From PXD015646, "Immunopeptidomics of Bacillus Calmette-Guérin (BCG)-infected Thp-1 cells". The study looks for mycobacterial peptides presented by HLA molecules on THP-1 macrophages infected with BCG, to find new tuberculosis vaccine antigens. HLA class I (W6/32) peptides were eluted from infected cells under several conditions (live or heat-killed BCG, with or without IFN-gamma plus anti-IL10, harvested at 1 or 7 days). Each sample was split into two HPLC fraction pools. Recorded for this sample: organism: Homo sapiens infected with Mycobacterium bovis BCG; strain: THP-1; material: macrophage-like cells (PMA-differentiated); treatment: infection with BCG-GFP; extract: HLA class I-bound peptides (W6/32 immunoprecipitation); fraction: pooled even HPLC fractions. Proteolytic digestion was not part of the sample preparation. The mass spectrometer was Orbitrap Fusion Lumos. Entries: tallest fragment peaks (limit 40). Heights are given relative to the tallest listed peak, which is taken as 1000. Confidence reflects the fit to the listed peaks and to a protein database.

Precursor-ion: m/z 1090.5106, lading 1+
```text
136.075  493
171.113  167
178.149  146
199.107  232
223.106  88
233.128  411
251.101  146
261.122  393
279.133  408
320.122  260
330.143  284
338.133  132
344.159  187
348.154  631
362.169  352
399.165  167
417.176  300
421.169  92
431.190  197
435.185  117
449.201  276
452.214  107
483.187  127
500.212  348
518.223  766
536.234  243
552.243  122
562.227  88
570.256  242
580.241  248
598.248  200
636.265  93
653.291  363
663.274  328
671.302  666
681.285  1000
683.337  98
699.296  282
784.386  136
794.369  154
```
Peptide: TPYSSYIPY
Estimated probability: 0.99
PTMs: none; Formula: C53H71N9O16; Monoisotopic mass: 1089.5019 Da; Bond coverage: 6 of 8; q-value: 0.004
Fragment matches: 681.285 b6-H2O, 518.223 b5-H2O, 671.302 a6, 348.154 int PYS, 136.075 imm Y, 279.133 y2, 261.122 y2-H2O, 362.169 b3, 330.143 int PYS-H2O, 699.296 b6, 449.201 b4, 320.122 int YSS-H2O, 536.234 b5, 199.107 b2, 598.248 int PYSSY, 431.190 b4-H2O, 171.113 a2, 794.369 b7-H2O, 251.101 int YS, 338.133 int YSS, 435.185 int PYSS, 223.106 int YS-CO